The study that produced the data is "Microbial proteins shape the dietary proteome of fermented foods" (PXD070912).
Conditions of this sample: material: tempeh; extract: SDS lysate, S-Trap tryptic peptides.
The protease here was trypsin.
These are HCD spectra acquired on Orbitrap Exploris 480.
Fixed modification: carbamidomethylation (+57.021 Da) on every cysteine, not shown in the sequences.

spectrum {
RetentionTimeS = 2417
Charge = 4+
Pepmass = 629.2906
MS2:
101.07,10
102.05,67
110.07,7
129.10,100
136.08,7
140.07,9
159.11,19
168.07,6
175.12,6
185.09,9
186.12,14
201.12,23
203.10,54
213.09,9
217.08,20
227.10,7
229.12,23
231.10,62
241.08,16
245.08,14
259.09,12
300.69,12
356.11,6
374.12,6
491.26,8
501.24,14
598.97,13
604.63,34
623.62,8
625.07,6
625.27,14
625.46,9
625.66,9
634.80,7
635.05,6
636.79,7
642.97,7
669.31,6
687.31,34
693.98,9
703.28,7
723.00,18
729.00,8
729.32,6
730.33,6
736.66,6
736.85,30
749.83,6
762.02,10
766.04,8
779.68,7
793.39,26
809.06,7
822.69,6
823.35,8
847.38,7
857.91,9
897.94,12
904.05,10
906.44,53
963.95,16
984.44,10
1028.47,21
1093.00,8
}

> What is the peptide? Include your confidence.
TEVEEDPELVTCKHQCQQQR (0.99)

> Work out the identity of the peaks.
- 101.07: immonium Q
- 102.05: immonium E
- 110.07: immonium H
- 175.12: y1
- 201.12: int. VT
- 203.10: a2
- 213.09: b2-H2O
- 217.08: int. ED-CO
- 227.10: int. PE
- 229.12: int. EV
- 231.10: b2
- 241.08: int. EE-H2O
- 245.08: int. ED
- 259.09: int. EE
- 356.11: int. EED-H2O
- 374.12: int. EED
- 604.63: y14^3
- 636.79: y9^2
- 642.97: y15^3
- 687.31: y10^2
- 703.28: b6
- 729.00: y17^3
- 736.85: y11^2
- 762.02: y18^3
- 793.39: y12^2
- 847.38: y6
- 857.91: y13^2
- 906.44: y14^2
- 963.95: y15^2
- 984.44: y7
- 1028.47: y16^2
- 1093.00: y17^2

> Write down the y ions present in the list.
y1, y6, y7, y9, y10, y11, y12, y13, y14, y15, y16, y17 and y18.

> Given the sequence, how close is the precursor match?
By calculation the m/z is 629.2891, which means an error of +2.3 ppm.